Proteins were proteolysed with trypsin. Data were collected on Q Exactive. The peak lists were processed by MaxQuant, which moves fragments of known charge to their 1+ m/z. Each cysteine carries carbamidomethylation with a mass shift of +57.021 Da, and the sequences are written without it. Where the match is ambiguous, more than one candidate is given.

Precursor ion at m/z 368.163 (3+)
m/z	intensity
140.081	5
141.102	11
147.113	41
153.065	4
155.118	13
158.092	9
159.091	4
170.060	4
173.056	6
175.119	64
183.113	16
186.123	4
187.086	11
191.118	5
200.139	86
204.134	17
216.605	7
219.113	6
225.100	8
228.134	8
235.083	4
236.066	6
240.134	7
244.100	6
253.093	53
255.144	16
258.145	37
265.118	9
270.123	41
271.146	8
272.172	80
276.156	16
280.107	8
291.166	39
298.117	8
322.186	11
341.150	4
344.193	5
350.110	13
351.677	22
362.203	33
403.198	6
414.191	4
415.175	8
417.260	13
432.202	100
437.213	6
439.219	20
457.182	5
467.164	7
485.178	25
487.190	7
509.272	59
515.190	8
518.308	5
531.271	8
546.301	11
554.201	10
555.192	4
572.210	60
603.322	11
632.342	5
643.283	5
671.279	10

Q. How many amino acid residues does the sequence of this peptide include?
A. It contains 9 residues.

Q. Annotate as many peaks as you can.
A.
| m/z | ion |
|---|---|
| 175.119 | y1 |
| 272.172 | y2 |
| 432.202 | y3 |
| 216.605 | y3++ |
| 531.271 | y4 |
| 253.093 | b2 |
| 515.190 | b4 |
| 572.210 | b5 |
| 671.279 | b6 |
| 158.092 | y1-NH3 |
| 255.144 | y2-NH3 |
| 414.191 | y3-H2O |
| 415.175 | y3-NH3 |
| 235.083 | b2-H2O |
| 350.110 | b3-H2O |
| 554.201 | b5-H2O |
| 225.100 | a2 |
| 487.190 | a4 |
| 643.283 | a6 |
| 457.182 | internal-HDFG |

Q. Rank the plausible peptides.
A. DHDFGVCPR
ID confidence: high
Close rivals: none

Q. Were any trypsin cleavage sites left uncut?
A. No, none.

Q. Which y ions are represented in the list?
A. y1, y2, y3 and y4.

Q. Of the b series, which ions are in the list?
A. b2, b4, b5 and b6.